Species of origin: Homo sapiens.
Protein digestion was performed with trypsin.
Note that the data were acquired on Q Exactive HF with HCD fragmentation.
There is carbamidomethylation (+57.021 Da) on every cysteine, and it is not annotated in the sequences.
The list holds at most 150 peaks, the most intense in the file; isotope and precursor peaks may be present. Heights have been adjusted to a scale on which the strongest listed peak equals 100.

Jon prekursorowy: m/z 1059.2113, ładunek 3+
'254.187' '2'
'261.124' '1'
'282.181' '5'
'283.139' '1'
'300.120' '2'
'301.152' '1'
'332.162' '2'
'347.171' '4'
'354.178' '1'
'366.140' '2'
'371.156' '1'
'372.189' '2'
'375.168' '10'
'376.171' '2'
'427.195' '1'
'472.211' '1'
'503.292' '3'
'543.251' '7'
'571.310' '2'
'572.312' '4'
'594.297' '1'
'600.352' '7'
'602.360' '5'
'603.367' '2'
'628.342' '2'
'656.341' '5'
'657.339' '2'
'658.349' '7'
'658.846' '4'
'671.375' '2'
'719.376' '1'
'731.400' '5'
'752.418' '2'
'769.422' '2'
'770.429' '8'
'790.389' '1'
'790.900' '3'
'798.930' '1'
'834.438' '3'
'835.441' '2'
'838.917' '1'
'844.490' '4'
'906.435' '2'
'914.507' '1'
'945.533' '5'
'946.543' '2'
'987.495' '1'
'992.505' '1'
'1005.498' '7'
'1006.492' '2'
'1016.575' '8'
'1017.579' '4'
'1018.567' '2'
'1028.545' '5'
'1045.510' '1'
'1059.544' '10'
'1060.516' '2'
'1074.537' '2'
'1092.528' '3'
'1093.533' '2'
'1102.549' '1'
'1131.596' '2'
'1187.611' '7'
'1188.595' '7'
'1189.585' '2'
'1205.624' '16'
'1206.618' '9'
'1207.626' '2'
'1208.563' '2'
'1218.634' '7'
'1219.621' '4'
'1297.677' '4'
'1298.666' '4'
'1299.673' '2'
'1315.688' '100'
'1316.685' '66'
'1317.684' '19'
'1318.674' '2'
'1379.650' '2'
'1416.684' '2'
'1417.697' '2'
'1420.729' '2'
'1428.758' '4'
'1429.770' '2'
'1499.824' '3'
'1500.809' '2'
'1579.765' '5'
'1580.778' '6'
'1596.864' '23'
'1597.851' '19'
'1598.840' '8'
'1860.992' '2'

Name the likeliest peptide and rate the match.
VNSAYQDKVSLPNYPAIPSDATLEVQSLR
Estimated probability: 99%

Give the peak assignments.
y4 at 503.292 | y5 at 602.360 | y6 at 731.400 | y7 at 844.490 | y8 at 945.533 | y9 at 1016.575 | y10 at 1131.596 | y11 at 1218.634 | y12 at 1315.688 | y12++ at 658.349 | y13 at 1428.758 | y14 at 1499.824 | y15 at 1596.864 | y15++ at 798.930 | b3 at 301.152 | b4 at 372.189 | b8 at 906.435 | b9 at 1005.498 | b10 at 1092.528 | b11 at 1205.624 | b13 at 1416.684 | b14 at 1579.765 | b14++ at 790.389 | b15++ at 838.917 | y12-H2O at 1297.677 | y12-NH3 at 1298.666 | b3-H2O at 283.139 | b4-H2O at 354.178 | b9-H2O at 987.495 | b10-H2O at 1074.537 | b11-H2O at 1187.611 | b11-NH3 at 1188.595 | b11-H2O++ at 594.297 | internal YP at 261.124 | internal PAI at 282.181 | internal PSD at 300.120 | internal YPA at 332.162 | internal PSDA at 371.156 | internal PNY at 375.168 | internal PNYPAI at 656.341 | internal PNY M+1 at 376.171 | y5 M+1 at 603.367 | internal PNYPAI M+1 at 657.339 | y12++ M+1 at 658.846 | y8 M+1 at 946.543 | y9 M+1 at 1017.579 | b10 M+1 at 1093.533 | b11 M+1 at 1206.618 | b11 M+2 at 1207.626 | y12-NH3 M+1 at 1299.673 | y12 M+1 at 1316.685 | y12 M+2 at 1317.684 | b13 M+1 at 1417.697 | y13 M+1 at 1429.770 | b14 M+1 at 1580.778